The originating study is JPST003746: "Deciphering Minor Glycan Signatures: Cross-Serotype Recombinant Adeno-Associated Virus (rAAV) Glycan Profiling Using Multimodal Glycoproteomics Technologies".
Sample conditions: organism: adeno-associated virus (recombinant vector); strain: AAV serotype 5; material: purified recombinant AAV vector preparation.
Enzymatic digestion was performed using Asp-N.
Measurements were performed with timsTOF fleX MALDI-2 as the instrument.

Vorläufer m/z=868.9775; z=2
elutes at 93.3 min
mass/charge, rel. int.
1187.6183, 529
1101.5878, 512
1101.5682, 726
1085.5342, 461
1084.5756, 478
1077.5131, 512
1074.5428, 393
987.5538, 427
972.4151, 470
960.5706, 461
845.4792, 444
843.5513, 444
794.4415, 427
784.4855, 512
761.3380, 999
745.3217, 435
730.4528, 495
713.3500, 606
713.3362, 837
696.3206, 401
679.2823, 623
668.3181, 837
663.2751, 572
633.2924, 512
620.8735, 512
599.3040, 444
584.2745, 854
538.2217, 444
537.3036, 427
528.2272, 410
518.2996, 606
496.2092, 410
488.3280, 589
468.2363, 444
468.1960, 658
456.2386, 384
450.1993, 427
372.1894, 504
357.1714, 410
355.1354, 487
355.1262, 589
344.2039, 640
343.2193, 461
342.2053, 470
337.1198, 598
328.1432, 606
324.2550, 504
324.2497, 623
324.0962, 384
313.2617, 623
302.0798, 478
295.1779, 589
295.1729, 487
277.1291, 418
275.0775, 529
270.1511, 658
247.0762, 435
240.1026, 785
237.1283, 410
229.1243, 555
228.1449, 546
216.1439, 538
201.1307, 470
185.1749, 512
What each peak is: b3 +DLL = 342.2053, b4 +N = 456.2386, b6 +QE = 713.3500, b6-NH3 = 696.3206, b9-NH3 = 1085.5342
Possible sequences:
1. DLLNQEIEFLKVLY 60%
2. none of these 40%